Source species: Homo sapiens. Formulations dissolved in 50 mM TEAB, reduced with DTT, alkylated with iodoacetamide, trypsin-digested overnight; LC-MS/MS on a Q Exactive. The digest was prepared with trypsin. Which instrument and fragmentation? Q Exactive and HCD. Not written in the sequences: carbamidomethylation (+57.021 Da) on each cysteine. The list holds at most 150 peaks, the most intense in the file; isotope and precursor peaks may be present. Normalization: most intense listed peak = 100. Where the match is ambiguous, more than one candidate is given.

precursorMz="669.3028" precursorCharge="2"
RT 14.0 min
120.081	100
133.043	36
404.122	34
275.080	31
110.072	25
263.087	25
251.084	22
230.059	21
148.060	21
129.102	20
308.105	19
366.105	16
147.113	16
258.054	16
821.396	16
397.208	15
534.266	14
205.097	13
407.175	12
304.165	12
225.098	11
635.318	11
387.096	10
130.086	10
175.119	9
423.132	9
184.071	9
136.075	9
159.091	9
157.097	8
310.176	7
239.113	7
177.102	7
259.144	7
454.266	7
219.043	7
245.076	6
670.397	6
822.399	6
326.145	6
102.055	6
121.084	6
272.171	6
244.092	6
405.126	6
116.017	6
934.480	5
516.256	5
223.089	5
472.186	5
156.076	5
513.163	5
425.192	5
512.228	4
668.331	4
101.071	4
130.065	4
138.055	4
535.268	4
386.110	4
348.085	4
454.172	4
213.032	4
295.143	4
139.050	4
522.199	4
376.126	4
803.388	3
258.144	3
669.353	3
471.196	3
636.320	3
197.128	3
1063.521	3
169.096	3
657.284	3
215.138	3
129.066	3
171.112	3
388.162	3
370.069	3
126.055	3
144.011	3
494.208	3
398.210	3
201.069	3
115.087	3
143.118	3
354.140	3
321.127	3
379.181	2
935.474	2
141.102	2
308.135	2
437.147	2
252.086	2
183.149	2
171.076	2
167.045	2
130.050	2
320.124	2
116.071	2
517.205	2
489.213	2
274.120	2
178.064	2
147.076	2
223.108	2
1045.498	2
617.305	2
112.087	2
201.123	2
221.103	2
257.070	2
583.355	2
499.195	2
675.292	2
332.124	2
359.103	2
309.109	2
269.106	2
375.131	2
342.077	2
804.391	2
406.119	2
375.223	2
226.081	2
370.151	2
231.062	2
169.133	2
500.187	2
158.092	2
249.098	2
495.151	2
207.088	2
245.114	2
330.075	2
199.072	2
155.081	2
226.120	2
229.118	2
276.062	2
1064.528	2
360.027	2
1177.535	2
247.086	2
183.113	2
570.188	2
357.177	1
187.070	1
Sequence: CNEIWTHSYK (99%)
Chemical formula: C59H84N16O18S; Monoisotopic mass: 1336.5870 Da; Error: +3.0 ppm; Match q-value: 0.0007; Protein match: Folate receptor alpha (FOLR1, P15328); Position in protein: 189-198; Organism: Homo sapiens
Matched peaks:
| m/z | ion |
|---|---|
| 147.11 | y1 +K |
| 310.18 | y2 +Y |
| 397.21 | y3 +S |
| 534.27 | y4 +H |
| 635.32 | y5 +T |
| 821.40 | y6 +W |
| 934.48 | y7 +I |
| 1063.52 | y8 +E |
| 275.08 | b2 +CN |
| 404.12 | b3 +E |
| 517.21 | b4 +I |
| 471.20 | b7++ +WTH |
| 129.10 | y1-H2O |
| 130.09 | y1-NH3 |
| 516.26 | y4-H2O |
| 617.31 | y5-H2O |
| 803.39 | y6-H2O |
| 1045.50 | y8-H2O |
| 257.07 | b2-H2O |
| 258.05 | b2-NH3 |
| 386.11 | b3-H2O |
| 387.10 | b3-NH3 |
| 499.20 | b4-H2O |
| 500.19 | b4-NH3 |
| 133.04 | a1 |
| 247.09 | a2 |
| 376.13 | a3 |
| 489.21 | a4 |
| 308.14 | int THS-H2O |
| 326.15 | int THS |
| 357.18 | int NEI |
| 370.15 | int HSY-H2O |
| 388.16 | int HSY |
| 425.19 | int WTH |
| 512.23 | int WTHS |
| 102.06 | imm(E) |
| 110.07 | imm(H) |
| 136.08 | imm(Y) |
| 159.09 | imm(W) |
| 398.21 | y3 13C |
| 405.13 | b3 13C |
| 535.27 | y4 13C |
| 636.32 | y5 13C |
| 804.39 | y6-H2O 13C |
| 822.40 | y6 13C |
| 1064.53 | y8 13C |